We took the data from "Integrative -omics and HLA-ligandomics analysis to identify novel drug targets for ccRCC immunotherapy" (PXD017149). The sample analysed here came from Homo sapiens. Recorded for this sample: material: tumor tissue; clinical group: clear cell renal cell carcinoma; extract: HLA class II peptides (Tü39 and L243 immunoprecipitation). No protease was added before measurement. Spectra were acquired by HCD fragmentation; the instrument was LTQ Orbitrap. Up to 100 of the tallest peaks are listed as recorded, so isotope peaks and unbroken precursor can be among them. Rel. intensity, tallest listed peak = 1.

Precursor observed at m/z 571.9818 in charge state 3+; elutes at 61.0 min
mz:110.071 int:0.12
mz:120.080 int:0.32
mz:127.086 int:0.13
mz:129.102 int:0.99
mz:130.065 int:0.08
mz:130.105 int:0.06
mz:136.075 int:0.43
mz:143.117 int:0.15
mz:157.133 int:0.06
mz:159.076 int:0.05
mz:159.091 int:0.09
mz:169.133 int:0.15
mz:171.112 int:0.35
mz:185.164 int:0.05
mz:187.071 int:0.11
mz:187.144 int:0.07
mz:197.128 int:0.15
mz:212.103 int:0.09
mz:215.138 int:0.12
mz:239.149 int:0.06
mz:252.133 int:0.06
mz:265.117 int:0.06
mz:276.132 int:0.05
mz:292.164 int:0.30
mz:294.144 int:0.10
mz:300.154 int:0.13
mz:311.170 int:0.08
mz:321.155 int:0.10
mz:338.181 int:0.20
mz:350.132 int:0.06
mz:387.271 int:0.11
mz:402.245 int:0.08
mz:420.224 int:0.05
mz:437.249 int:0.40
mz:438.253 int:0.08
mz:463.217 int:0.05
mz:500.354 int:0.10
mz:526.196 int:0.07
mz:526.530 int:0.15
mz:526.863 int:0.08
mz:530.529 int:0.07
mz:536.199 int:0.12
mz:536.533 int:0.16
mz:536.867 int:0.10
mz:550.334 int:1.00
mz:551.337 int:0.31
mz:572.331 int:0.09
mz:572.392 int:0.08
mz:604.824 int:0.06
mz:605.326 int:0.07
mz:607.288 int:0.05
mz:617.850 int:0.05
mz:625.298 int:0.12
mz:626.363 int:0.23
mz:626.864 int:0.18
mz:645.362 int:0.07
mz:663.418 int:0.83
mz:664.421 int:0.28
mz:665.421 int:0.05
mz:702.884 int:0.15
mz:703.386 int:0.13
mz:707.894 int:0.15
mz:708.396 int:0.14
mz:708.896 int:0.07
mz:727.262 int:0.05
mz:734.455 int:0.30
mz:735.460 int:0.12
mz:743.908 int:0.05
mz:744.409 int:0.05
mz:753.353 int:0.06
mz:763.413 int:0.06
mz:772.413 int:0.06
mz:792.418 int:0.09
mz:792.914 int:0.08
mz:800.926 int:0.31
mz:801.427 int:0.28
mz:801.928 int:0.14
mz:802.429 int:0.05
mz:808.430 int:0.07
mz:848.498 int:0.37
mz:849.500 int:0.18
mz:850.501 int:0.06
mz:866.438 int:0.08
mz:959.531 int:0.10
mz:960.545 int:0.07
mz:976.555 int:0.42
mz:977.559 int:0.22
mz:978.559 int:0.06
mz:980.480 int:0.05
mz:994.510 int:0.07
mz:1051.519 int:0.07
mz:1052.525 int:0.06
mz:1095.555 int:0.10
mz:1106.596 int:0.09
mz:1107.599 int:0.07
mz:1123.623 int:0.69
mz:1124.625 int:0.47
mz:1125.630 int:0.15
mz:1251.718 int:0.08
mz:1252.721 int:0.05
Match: LGEYKFQNALLVRY, very high
Modifications: none | Molecular formula: C81H124N20O21 | Error: -0.8 ppm | Backbone bonds with an ion: 12 of 13 | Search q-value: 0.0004 | Protein: Albumin (ALB, P02768) | Taxon: Homo sapiens | Observed mass: 1712.924 Da
Assigned peaks: 120.080 = imm(F), 136.075 = imm(Y), 143.117 = a2, 159.076 = internal-GE-CO, 171.112 = b2, 187.071 = internal-GE, 276.132 = internal-FQ, 292.164 = internal-YK, 300.154 = b3, 321.155 = y2-NH3, 338.181 = y2, 350.132 = internal-GEY, 420.224 = y3-NH3, 437.249 = y3, 438.253 = y3 13C, 463.217 = b4, 550.334 = y4, 551.337 = y4 13C, 617.850 = y10-NH3²⁺, 626.363 = y10²⁺, 626.864 = y10²⁺ 13C, 663.418 = y5, 664.421 = y5 13C, 665.421 = y5 13C2, 707.894 = y11²⁺, 708.396 = y11²⁺ 13C, 708.896 = y11²⁺ 13C2, 734.455 = y6, 735.460 = y6 13C, 763.413 = y12-H2O²⁺, 772.413 = y12²⁺, 792.418 = y13-NH3²⁺, 792.914 = y13-NH3²⁺ 13C, 800.926 = y13²⁺, 801.427 = y13²⁺ 13C, 801.928 = y13²⁺ 13C2, 802.429 = y13²⁺ 13C3, 848.498 = y7, 849.500 = y7 13C, 850.501 = y7 13C2, 866.438 = b7, 959.531 = y8-NH3, 976.555 = y8, 977.559 = y8 13C, 978.559 = y8 13C2, 980.480 = b8, 1051.519 = b9, 1052.525 = b9 13C, 1106.596 = y9-NH3, 1107.599 = y9-NH3 13C, 1123.623 = y9, 1124.625 = y9 13C, 1125.630 = y9 13C2, 1251.718 = y10, 1252.721 = y10 13C